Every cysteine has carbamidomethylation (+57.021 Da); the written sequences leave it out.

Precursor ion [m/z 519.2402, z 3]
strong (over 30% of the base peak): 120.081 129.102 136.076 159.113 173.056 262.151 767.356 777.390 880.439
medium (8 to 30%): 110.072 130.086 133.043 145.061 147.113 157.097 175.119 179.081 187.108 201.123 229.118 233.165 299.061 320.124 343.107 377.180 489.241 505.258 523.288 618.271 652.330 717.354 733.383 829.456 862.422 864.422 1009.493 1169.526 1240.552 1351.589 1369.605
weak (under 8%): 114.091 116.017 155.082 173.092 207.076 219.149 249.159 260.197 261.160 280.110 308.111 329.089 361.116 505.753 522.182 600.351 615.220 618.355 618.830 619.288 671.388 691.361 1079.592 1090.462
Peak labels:
- y1, 175.119
- y2, 262.151
- y3, 377.180
- y5, 618.355
- y6, 733.383
- y7, 862.422
- y8, 1009.493
- y8²⁺, 505.258
- y9, 1169.526
- y10, 1240.552
- y11, 1369.605
- b2, 187.108
- y5-H2O, 600.351
- y11-H2O, 1351.589
- a2, 159.113
- int(EAC-H2O), 343.107
- int(EAC), 361.116
- F immonium, 120.081
- C(cam) immonium, 133.043
Top candidate: SVEACFEDLKDSR
Confidence in the match: high, 99%
Alternatives: nothing close
Modified residues: only the fixed ones | Formula: C64H102N18O25S | Monoisotopic mass: 1554.6984 Da | Matched intensity: 37% | Backbone bonds with an ion: 10 of 12 | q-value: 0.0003 | Source protein: Leucine zipper transcription factor-like protein 1 (NEMVEDRAFT_v1g91032, A7RRK9) | Position in protein: 29-41 | Residues the ladder does not order: S1-V2, L9-K10

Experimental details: Origin (species): Nematostella vectensis. The proteins underwent trypsin digestion. Mass spectrometer: Q Exactive. Multiply charged fragments may be listed at their singly charged m/z, since the data were charge-deconvoluted.